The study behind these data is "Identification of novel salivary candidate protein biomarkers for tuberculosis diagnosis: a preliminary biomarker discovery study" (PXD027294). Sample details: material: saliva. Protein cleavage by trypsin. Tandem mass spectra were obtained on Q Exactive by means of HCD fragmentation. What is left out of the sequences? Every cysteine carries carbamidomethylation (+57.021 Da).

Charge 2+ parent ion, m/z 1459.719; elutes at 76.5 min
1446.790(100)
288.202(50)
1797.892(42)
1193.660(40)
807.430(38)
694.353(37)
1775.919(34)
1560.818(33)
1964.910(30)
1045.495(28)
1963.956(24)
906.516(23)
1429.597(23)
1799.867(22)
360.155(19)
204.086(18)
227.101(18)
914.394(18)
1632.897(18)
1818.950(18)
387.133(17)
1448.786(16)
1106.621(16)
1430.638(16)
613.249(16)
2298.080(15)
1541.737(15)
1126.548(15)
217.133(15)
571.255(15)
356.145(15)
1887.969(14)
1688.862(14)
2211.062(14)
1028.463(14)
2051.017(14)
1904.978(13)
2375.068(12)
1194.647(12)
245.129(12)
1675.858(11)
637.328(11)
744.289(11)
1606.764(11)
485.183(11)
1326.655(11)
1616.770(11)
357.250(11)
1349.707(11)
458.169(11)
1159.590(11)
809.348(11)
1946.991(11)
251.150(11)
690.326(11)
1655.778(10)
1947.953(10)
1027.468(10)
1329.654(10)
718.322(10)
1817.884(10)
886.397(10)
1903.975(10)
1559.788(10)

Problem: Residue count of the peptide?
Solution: Its length is 27 residues.

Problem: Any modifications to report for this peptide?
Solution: No, none.

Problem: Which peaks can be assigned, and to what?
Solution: 288.202 [y2], 637.328 [y5], 694.353 [y6], 807.430 [y7], 906.516 [y8], 1106.621 [y10], 1193.660 [y11], 1446.790 [y14], 1560.818 [y15], 1775.919 [y17], 1903.975 [y18], 2051.017 [y19], 2211.062 [y20], 2298.080 [y21], 690.326 [b7-H2O], 1904.978 [y18 isotope]

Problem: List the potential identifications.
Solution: FVMTAASCFQSQNPGVSTVVLGAYDLR, secure, 99%